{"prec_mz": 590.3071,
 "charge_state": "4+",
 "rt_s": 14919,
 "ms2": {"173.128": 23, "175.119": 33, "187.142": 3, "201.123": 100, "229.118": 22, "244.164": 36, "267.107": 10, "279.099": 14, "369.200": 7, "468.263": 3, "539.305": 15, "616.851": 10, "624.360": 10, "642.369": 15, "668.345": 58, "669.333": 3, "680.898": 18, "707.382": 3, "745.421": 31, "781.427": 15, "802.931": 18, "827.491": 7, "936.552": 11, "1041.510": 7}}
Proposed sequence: DLQGTFDKLVSIEMIEAVGHR
Confidence: highly likely
Close rivals: nothing close
Mods: none | Molecular formula: C103H168N28O33S | Error: -2.4 ppm | Matched intensity: 55% | Residues whose order the peaks leave open: D1-L2, Q3-I12, E13-M14, G19-H20
Explained peaks:
y1: 175.119
a2: 201.123
b2: 229.118
y3: 369.200
y4: 468.263
y5: 539.305
y6: 668.345
y7: 781.427
y9: 1041.510

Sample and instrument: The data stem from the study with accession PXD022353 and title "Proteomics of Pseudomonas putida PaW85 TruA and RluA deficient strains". Organism of origin: Pseudomonas putida KT2440. Sample conditions: strain: PaW85 (KT2440 isogenic); material: whole cells; genotype: wild type; medium: M9 glucose + casamino acids; time: mid-log phase. Proteins were cut into peptides with trypsin. Tandem mass spectra were obtained on LTQ Orbitrap XL.